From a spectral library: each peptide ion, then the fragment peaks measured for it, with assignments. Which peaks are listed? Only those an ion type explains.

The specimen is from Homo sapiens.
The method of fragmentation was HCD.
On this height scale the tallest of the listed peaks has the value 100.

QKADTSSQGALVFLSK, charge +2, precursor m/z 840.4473
120.081 ... 61 (Imm-F)
129.102 ... 10 (y1-H2O)
147.113 ... 15 (y1)
171.077 ... 11 (int. TS-H2O)
189.087 ... 12 (int. TS)
201.123 ... 6 (int. LS)
234.145 ... 37 (y2)
242.150 ... 12 (int. GAL)
285.119 ... 13 (int. SSQ-H2O)
303.130 ... 13 (int. SSQ)
347.228 ... 27 (y3)
494.297 ... 95 (y4)
593.367 ... 33 (y5)
706.454 ... 30 (y6)
777.492 ... 17 (y7)
834.507 ... 100 (y8)
945.540 ... 12 (y9-NH3)
962.567 ... 27 (y9)
1049.600 ... 70 (y10)
1136.630 ... 58 (y11)
Estimated probability: 90%

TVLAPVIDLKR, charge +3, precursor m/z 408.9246
141.102 ... 2 (int. AP-CO)
157.133 ... 9 (int. LA-CO)
169.096 ... 4 (int. AP)
169.133 ... 37 (int. PV-CO)
173.127 ... 100 (a2)
175.118 ... 15 (y1)
185.127 ... 4 (int. LA)
185.163 ... 2 (int. VL-CO)
197.127 ... 24 (int. PV)
201.122 ... 18 (b2)
208.650 ... 1 (y3++)
213.158 ... 2 (int. VL)
268.163 ... 1 (int. APV)
303.213 ... 2 (y2)
310.210 ... 4 (int. PVI)
322.707 ... 4 (y5++)
372.240 ... 2 (y6++)
412.255 ... 1 (y7-NH3++)
416.296 ... 23 (y3)
420.766 ... 65 (y7++)
425.236 ... 5 (int. PVID)
456.285 ... 9 (y8++)
531.323 ... 26 (y4)
538.320 ... 1 (int. PVIDL)
644.405 ... 63 (y5)
743.472 ... 23 (y6)
840.526 ... 21 (y7)
911.557 ... 1 (y8)
Estimated probability: 99%

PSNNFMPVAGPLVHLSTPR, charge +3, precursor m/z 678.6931
157.097 ... 13 (a2)
169.134 ... 43 (int. PV-CO)
183.149 ... 10 (int. PL-CO)
185.092 ... 14 (b2)
197.129 ... 20 (int. PV)
211.144 ... 10 (int. PL)
229.094 ... 13 (int. NN)
268.167 ... 22 (int. PVA)
281.125 ... 12 (b3-H2O)
299.136 ... 17 (b3)
325.187 ... 11 (int. PVAG)
355.701 ... 25 (y6++)
376.163 ... 14 (int. NNF)
396.152 ... 19 (b4-NH3)
413.177 ... 21 (b4)
460.252 ... 40 (y4)
510.306 ... 27 (y9++)
535.325 ... 10 (int. PVAGPL)
538.815 ... 31 (y10++)
543.220 ... 16 (b5-NH3)
560.243 ... 30 (b5)
573.336 ... 51 (y5)
574.335 ... 59 (y11++)
623.867 ... 15 (y12++)
672.394 ... 97 (y13++)
674.268 ... 17 (b6-NH3)
691.285 ... 23 (b6)
710.395 ... 100 (y6)
737.916 ... 17 (y14++)
809.461 ... 32 (y7)
1015.467 ... 11 (b10)
1019.601 ... 40 (y9)
1076.625 ... 58 (y10)
1130.634 ... 20 (y11-NH3)
1147.655 ... 60 (y11)
1246.737 ... 10 (y12)
1343.783 ... 50 (y13)
Estimated probability: 99%